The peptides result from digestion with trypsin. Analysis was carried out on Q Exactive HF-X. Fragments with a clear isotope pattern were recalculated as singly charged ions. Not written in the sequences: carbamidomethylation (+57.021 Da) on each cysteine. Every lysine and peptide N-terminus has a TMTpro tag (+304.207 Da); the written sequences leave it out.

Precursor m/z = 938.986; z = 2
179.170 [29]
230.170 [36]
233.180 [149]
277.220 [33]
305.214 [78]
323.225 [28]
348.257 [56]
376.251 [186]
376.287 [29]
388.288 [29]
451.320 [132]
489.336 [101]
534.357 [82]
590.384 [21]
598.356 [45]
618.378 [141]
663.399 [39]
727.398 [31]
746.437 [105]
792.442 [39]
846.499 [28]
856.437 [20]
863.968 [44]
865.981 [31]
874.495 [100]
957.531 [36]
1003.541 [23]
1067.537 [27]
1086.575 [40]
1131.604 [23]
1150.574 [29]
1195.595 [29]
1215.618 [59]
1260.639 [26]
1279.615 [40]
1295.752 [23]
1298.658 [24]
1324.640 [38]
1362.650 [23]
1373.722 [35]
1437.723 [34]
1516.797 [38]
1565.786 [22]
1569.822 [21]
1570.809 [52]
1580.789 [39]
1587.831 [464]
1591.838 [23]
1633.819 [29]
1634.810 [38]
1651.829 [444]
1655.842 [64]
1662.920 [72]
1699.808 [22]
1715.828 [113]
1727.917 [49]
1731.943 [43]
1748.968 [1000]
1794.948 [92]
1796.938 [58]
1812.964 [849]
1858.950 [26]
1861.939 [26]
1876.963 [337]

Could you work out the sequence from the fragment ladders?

The precursor has m/z 938.986 and charge 2+, which gives a neutral mass of 1875.957 Da.

The y series is read from the C-terminus and starts from water plus a proton (19.018):
y1 451.320: +432.302 = K(+304.21)
y2 598.356: +147.036 = M(+15.99)
y3 727.398: +129.042 = E
y4 856.437: +129.039 = E
What remains between the final y ion and the whole peptide (MH+)? 1020.53 = unidentified residues

b ions read from the N-terminal end; the starting point is a proton (1.007):
b1 376.251: +375.244 = A with the terminal +304.21
b2 489.336: +113.085 = L/I
b3 618.378: +129.042 = E
b4 746.437: +128.059 = Q
b5 874.495: +128.058 = Q
b7 1150.574: +276.079 = a mass that would fit E + M(+15.99)
b8 1279.615: +129.041 = E
MH+ minus water minus the last b ion: 579.34 = a mass that would fit K(+304.21) + M(+15.99)

Across the two ladders, b 874.495 to the complement of y 856.437: 147.04 = M(+15.99)

The peptide ALEQQM[Oxidation]EEM[Oxidation]K is the match, with a theoretical mass of 1875.957 Da. Telling L from I takes more than these masses.

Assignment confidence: 0.99
Fragment annotation: 451.320 = y1+ +K, 598.356 = y2+ +M[Oxidation], 727.398 = y3+ +E, 856.437 = y4+ +E, 376.251 = b1+ +A, 489.336 = b2+ +L, 618.378 = b3+ +E, 746.437 = b4+ +Q, 874.495 = b5+ +Q, 1150.574 = b7+ +M[Oxidation]E, 1279.615 = b8+ +E, 534.357 = y2-CH4SO+, 663.399 = y3-CH4SO+, 792.442 = y4-CH4SO+, 1067.537 = y6-CH4SO+, 1195.595 = y7-CH4SO+, 1324.640 = y8-CH4SO+, 1437.723 = y9-CH4SO+, 957.531 = b6-CH4SO+, 1086.575 = b7-CH4SO+, 1215.618 = b8-CH4SO+, 1362.650 = b9-CH4SO+, 348.257 = a1+, 590.384 = a3+, 846.499 = a5+, 1876.963 = precursor+, 305.214 = cleaved tag